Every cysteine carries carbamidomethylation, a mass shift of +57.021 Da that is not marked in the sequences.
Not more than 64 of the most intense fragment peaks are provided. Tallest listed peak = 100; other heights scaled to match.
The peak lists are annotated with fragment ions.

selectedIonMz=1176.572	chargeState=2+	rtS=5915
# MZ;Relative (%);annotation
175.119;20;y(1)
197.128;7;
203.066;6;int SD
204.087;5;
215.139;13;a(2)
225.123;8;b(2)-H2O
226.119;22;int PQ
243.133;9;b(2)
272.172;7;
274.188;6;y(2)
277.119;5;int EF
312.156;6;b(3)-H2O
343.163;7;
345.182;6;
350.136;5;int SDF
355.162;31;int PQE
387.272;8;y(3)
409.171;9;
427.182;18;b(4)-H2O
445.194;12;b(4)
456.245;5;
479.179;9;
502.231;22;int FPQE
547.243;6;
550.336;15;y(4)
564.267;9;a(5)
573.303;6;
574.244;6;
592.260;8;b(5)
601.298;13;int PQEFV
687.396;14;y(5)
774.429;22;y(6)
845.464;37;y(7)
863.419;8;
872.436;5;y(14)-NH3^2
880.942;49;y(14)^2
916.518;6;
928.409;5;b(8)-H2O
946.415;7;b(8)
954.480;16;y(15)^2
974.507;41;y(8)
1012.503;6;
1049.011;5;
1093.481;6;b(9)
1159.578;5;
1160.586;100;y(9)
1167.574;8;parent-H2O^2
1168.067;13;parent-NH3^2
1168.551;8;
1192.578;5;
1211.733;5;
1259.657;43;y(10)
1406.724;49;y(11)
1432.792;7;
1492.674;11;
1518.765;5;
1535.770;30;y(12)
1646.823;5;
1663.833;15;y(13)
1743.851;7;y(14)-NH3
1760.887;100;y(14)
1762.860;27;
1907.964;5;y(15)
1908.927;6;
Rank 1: ELSDFPQEFVWEASHYLVR
Probability: 99%
Not ruled out: none found
Modified residues: none
Calculated mass: 2351.1222 Da
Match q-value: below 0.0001
Protein's organism: Homo sapiens
Residues the ladder does not order: E1-L2, S3-D4

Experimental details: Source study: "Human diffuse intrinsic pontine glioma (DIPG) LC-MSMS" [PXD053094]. Species sampled: Homo sapiens. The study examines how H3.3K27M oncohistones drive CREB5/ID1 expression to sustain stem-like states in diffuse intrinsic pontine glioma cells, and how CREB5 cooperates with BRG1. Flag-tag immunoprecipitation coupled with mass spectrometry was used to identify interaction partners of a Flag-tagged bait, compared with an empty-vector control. The sample: material: anti-Flag immunoprecipitate from whole-cell lysate; extract: Flag affinity pull-down, SDS-PAGE gel bands. Proteolytic enzyme: trypsin. Instrument and fragmentation method: Q Exactive HF, HCD.